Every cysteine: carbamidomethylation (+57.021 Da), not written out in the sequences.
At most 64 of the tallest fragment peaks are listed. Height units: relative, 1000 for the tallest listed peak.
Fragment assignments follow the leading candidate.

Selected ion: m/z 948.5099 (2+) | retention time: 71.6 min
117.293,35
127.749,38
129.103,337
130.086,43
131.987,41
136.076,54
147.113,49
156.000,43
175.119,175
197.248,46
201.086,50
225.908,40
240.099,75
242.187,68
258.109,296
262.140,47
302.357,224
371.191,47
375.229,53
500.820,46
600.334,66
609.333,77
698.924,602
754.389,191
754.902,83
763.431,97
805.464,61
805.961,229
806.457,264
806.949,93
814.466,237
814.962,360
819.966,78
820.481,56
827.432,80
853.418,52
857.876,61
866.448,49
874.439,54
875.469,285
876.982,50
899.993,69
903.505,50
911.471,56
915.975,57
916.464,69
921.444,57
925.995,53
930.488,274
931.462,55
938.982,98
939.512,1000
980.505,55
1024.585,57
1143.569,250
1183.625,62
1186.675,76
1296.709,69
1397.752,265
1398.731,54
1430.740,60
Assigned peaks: 147.11: y1 +K | 262.14: y2 +D | 375.23: y3 +I | 609.33: y5 +SF | 827.43: y7 +FA | 1183.63: y10 +NNK | 1296.71: y11 +L | 1397.75: y12 +T | 763.43: y13++ +K | 819.97: y14++ +I | 258.11: b2 +EQ | 371.19: b3 +I | 600.33: b5 +KT | 875.47: b15++ | 129.10: y1-H2O | 130.09: y1-NH3 | 754.90: y13-NH3++ | 240.10: b2-H2O | 866.45: b15-H2O++ | 939.51: precursor-H2O++
Candidate: EQIKTLNNKFASFIDK
Confidence: 90%
Modifications: none; Molecular formula: C86H138N22O26; Mass error: -5.3 ppm; Explained intensity: 41%; Backbone bonds with an ion: 10 of 15; Neutral mass: 1895.005 Da; Order not fixed by the main ion series: E1-Q2, N7-K9, F10-A11, S12-F13

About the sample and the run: Sample organism: Homo sapiens. BT-474 cell lysates digested; full proteome fractionated by hydrophilic strong anion exchange (24 fractions) and phosphopeptides enriched and fractionated (4 fractions); LC-MS/MS on a Q Exactive. Sample conditions: material: cultured breast cancer cells. Digestion: trypsin. Fragmentation by HCD.